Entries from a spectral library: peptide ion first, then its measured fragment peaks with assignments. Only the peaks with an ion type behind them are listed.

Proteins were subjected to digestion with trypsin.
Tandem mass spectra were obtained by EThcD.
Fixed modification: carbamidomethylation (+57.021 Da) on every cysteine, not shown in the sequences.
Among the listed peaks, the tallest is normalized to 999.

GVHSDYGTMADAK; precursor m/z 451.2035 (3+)
• 311.182 (121) [c3]
• 398.214 (142) [c4]
• 404.213 (117) [y4]
• 445.199 (999) [prec-18^3]
• 513.240 (130) [c5]
• 535.253 (98) [y5]
• 620.283 (63) [z6]
• 733.324 (94) [c7]
• 834.370 (92) [c8]
• 840.365 (82) [z8]
• 955.389 (101) [z9]
• 1036.449 (65) [c10]
• 1042.421 (113) [z10]
• 1222.509 (67) [c12]
Conf.: 99%

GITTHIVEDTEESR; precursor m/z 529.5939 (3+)
• 171.113 (123) [b2]
• 391.194 (118) [y3]
• 433.181 (128) [y7^2]
• 483.749 (111) [b9^2]
• 504.219 (151) [z4]
• 520.236 (209) [y4]
• 523.590 (999) [prec-18^3]
• 527.293 (272) [c5]
• 534.272 (220) [b10^2]
• 598.795 (169) [b11^2]
• 605.265 (218) [z5]
• 621.285 (127) [y5]
• 708.834 (592) [y12^2]
• 720.292 (131) [z6]
• 722.420 (147) [b7]
• 736.311 (202) [y6]
• 739.447 (120) [c7]
• 757.366 (186) [z13^2]
• 868.489 (230) [c8]
• 948.402 (131) [z8]
• 983.518 (200) [c9]
• 1061.486 (235) [z9]
• 1084.565 (303) [c10]
• 1198.543 (164) [z10]
• 1213.601 (158) [c11]
• 1342.648 (214) [c12]
• 1429.680 (439) [c13]
Conf.: 99%